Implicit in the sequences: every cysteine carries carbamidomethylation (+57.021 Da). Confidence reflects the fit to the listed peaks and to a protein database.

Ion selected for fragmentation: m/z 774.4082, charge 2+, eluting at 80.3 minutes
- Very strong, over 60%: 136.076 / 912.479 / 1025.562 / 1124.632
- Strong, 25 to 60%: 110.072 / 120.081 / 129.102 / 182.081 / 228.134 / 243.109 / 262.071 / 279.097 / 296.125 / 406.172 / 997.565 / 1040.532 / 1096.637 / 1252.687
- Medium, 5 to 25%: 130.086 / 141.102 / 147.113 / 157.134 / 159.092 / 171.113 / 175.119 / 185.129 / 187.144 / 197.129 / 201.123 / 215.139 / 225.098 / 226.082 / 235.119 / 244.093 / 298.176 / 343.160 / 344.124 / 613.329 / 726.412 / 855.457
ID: VLRDELEGLVQNY
Match confidence: 99%
PTMs: none
Calculated mass: 1546.7991 Da
Precursor mass error: +1.8 ppm
Matched intensity: 64%
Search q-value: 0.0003
Measured neutral mass: 1546.802 Da
Order not shown by the fragments: V1-E5
Ions assigned: 136.076 imm Y, 1025.562 b9, 912.479 b8, 1124.632 b10, 1096.637 a10, 182.081 y1, 228.134 int(VQ), 296.125 y2, 406.172 y3-H2O, 997.565 a9, 279.097 y2-NH3, 1252.687 b11, 243.109 int(QN), 855.457 b7, 171.113 int(GL), 613.329 b5, 726.412 b6

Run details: enzyme=trypsin. Recorded on Q Exactive.